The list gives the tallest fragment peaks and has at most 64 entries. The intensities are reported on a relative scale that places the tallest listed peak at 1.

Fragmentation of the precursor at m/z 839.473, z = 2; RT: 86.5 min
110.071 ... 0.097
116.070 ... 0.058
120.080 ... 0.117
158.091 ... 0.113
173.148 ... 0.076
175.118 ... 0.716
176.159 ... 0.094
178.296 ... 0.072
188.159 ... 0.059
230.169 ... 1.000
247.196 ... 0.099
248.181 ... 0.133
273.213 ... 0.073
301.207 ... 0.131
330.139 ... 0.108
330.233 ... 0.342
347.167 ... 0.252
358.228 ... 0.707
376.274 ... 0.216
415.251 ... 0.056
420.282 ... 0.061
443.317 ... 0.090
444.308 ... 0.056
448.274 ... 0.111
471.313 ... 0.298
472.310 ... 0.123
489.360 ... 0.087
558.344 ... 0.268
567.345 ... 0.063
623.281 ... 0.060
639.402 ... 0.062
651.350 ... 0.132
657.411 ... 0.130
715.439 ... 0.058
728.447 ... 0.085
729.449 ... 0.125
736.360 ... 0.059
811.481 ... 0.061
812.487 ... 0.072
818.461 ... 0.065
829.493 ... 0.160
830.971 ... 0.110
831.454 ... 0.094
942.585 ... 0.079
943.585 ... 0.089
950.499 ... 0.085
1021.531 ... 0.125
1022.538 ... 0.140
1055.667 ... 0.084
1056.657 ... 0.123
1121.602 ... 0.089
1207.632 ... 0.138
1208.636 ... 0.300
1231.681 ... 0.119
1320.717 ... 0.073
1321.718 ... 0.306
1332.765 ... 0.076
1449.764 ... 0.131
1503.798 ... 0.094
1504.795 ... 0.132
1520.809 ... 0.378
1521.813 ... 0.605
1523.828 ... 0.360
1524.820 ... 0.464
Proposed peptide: (tmt)-QISVATLLFEGDR (0.65); else (tmt)-QLSVATLLFEGDR (0.35)
Neutral mass: 1676.931 Da
Peak labels (top candidate): 175.118 y1, 347.167 y3, 623.281 y5, 736.360 y6, 950.499 y8, 1021.531 y9, 1207.632 y11, 1320.717 y12, 358.228 b1, 471.313 b2, 558.344 b3, 657.411 b4, 728.447 b5, 829.493 b6, 942.585 b7, 1055.667 b8, 158.091 y1-NH3, 330.139 y3-NH3, 639.402 b4-H2O, 811.481 b6-H2O, 330.233 a1, 443.317 a2, 830.971 precursor-NH3²⁺, 120.080 imm F, 230.169 intact tag, 943.585 b7 iso1, 1022.538 y9 iso1

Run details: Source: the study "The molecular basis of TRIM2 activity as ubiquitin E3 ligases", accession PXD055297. The study's record names Homo sapiens and Mus musculus. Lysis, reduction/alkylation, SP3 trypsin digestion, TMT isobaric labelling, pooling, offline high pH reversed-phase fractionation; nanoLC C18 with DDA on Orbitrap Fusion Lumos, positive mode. Conditions of this sample: method: TMT isobaric labelling, high pH reversed-phase fractionation, nanoLC-MS/MS DDA; fraction: fraction 3. Proteins were cut into peptides with trypsin. The experiment used HCD for fragmentation.